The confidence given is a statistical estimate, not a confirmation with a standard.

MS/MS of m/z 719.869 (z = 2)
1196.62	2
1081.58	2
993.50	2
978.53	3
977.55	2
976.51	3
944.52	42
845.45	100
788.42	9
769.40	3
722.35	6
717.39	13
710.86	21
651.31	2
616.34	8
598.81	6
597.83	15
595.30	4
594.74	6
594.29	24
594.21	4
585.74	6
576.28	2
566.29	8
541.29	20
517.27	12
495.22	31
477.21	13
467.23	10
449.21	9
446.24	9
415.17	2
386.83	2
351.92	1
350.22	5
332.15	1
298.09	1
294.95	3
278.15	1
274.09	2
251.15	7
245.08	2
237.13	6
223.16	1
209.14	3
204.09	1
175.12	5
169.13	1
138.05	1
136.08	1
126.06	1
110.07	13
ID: EDLHVGATVAPSSR (99%)
Monoisotopic mass: 1437.7212 Da; Intensity explained: 85%; Backbone bonds with an ion: 10 of 13; Observed mass: 1437.723 Da
Ion assignments: Imm-H at 110.07, y1 at 175.12, internal-HV-28 at 209.14, internal-LH-28 at 223.16, internal-HV at 237.13, b2 at 245.08, internal-LH at 251.15, internal-LHV at 350.22, y4 at 446.24, a4 at 467.23, b4-18 at 477.21, b4 at 495.22, y5 at 517.27, y11^2+ at 541.29, a5 at 566.29, b5-18 at 576.28, b5 at 594.29, y12^2+ at 597.83, y6 at 616.34, b6 at 651.31, parent-18^2+ at 710.86, y7 at 717.39, b7 at 722.35, y8 at 788.42, y9 at 845.45, y10 at 944.52, b10 at 993.50, y11 at 1081.58

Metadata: The sample was obtained from Homo sapiens. MS/MS fragmentation: HCD.